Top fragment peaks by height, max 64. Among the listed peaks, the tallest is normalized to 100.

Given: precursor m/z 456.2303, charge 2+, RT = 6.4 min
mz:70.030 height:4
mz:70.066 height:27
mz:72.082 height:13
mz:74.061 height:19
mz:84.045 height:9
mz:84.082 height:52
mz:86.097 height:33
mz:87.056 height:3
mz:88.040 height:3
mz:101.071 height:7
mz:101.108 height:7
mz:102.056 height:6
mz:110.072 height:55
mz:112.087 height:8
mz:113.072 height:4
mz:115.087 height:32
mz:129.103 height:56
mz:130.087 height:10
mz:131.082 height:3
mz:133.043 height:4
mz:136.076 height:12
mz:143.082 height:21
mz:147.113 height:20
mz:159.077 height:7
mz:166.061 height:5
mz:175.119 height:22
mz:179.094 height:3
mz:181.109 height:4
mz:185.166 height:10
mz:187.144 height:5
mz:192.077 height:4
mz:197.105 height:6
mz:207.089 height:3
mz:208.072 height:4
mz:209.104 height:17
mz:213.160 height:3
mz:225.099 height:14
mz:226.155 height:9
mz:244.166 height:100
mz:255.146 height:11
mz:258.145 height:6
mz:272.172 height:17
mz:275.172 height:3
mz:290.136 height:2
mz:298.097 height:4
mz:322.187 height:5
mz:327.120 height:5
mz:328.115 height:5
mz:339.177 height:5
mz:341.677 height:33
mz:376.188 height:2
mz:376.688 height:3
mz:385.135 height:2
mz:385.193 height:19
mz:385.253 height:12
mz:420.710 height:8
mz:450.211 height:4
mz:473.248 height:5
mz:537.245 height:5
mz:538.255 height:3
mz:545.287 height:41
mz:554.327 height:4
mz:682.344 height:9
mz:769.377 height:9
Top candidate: AASHC[Carbamidomethyl]LPR, secure, 99%
Formula: C37H62N14O11S
Error: +1.9 ppm
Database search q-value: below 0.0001
Taxon: Mus musculus
Stretches of unproven order: none
Fragment ions:
70.066 immonium P
86.097 immonium L/I
110.072 immonium H
112.087 immonium R-NH3
115.087 a2
131.082 int(AS-CO)
133.043 immonium C(cam)
143.082 b2
159.077 int(AS)
175.119 y1
197.105 int(SH-CO)
207.089 int(SH-H2O)
225.099 int(SH)
255.146 y2-NH3
272.172 y2
298.097 int(HC[Carbamidomethyl])
341.677 y5^2
376.188 y6-H2O^2
385.193 y6^2
385.253 y3
420.710 y7^2
545.287 y4
682.344 y5
769.377 y6

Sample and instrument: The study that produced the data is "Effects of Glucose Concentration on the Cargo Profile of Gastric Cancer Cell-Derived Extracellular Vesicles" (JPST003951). Biological source: Mus musculus. EVs isolated from conditioned media of GAN-KP cells; proteins analysed by LC-MS/MS on a Q Exactive and searched against SwissProt Mus musculus. The sample: strain: GAN-KP gastric cancer cells; material: extracellular vesicles from conditioned medium. Digest: trypsin. Spectra from Q Exactive.